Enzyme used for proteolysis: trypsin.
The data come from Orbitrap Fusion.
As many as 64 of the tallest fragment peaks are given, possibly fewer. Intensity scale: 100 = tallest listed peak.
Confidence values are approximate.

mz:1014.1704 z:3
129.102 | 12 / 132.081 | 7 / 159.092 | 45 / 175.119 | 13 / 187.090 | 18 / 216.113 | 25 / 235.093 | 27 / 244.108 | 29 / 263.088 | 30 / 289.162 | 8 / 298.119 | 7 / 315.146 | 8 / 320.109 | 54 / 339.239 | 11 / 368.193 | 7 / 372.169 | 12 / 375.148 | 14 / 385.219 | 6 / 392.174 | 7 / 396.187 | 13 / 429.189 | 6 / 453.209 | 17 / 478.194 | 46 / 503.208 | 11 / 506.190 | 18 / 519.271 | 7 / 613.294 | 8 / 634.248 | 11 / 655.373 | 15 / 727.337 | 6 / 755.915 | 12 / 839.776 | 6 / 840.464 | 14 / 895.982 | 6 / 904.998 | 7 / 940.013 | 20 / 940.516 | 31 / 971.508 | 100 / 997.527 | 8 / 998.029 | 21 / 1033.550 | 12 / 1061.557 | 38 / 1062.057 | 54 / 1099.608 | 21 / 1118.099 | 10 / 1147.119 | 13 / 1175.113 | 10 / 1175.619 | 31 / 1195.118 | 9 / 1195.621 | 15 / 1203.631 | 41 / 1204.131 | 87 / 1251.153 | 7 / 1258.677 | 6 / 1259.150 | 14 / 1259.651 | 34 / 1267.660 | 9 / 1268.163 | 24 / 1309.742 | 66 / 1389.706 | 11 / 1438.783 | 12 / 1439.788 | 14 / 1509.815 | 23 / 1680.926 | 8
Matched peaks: imm W 159.092, y1+ 175.119, GW-CO internal 216.113, a2+ 235.093, GW internal 244.108, b2+ 263.088, WQ internal 315.146, b3+ 320.109, PIK internal 339.239, GWQ internal 372.169, MGW internal 375.148, GWQG internal 429.189, a4+ 478.194, MGWQ internal 503.208, b4+ 506.190, b5+ 634.248, y13++ 755.915, y16-H2O++ 895.982, y16++ 904.998, y17++ 940.516, y18++ 998.029, y19++ 1033.550, y20++ 1062.057, y22++ 1147.119, y23++ 1175.619, y24-H2O++ 1195.118, y24-NH3++ 1195.621, y24++ 1204.131, y25-H2O++ 1259.150, y25-NH3++ 1259.651, y25++ 1268.163, y27++ 1389.706, y12+ 1439.788, y15+ 1680.926
Peptide candidates: {"MMGWQGGGLGADAQGIAEPIKPNLQMVDR": 0.90}
PTMs: none | Calculated monoisotopic mass: 3039.4729 Da | Mass error: +5.4 ppm | Bonds covered: 15 of 28 | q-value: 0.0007 | Residues whose order the peaks leave open: G8-L9, G15-I16, E18-D28